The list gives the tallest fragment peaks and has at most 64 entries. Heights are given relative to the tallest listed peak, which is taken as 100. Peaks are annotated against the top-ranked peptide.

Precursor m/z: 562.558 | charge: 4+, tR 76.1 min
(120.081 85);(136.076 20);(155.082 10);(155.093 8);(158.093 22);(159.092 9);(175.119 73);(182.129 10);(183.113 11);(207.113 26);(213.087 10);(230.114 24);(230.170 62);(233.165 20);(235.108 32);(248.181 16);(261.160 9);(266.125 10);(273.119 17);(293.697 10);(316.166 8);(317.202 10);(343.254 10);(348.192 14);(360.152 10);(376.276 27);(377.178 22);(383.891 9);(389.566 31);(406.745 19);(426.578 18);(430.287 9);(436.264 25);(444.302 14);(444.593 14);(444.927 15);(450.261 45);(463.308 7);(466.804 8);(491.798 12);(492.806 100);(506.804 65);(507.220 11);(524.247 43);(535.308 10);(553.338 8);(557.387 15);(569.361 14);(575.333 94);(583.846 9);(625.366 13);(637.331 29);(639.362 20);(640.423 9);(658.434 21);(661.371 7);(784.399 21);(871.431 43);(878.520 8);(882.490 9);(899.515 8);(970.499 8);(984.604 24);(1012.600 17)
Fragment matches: 175.12 y1 | 377.18 y3 | 524.25 y4 | 637.33 y5 | 784.40 y6 | 871.43 y7 | 970.50 y8 | 317.20 b1 | 430.29 b2 | 293.70 b3++ | 406.75 b5++ | 899.52 b6 | 450.26 b6++ | 1012.60 b7 | 506.80 b7++ | 575.33 b8++ | 383.89 b8+++ | 639.36 b9++ | 426.58 b9+++ | 158.09 y1-NH3 | 273.12 y2-NH3 | 360.15 y3-NH3 | 507.22 y4-NH3 | 569.36 b3-NH3 | 882.49 b6-NH3 | 984.60 a7 | 207.11 internal-SF-CO | 233.17 internal-FL-CO | 235.11 internal-SF | 261.16 internal-FL | 266.13 internal-HQ | 348.19 internal-SFL | 120.08 F immonium | 230.17 whole tag
Shortlist:
1) [+229.1629]-SLRPESLHQVSFLFSDR	confident
Chemical formula: C98[13C]4H160N27[15N]O29
Calculated mass: 2246.2011 Da
Explained intensity: 65%
Bond coverage: 14 of 16
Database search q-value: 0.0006
Cleavage: one end was not made by the enzyme
Order not shown by the fragments: P4-E5, S15-D16

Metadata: The sample derives from Mus musculus. The sample: material: liver. Proteins were digested with trypsin. Note that the instrument was Q Exactive HF.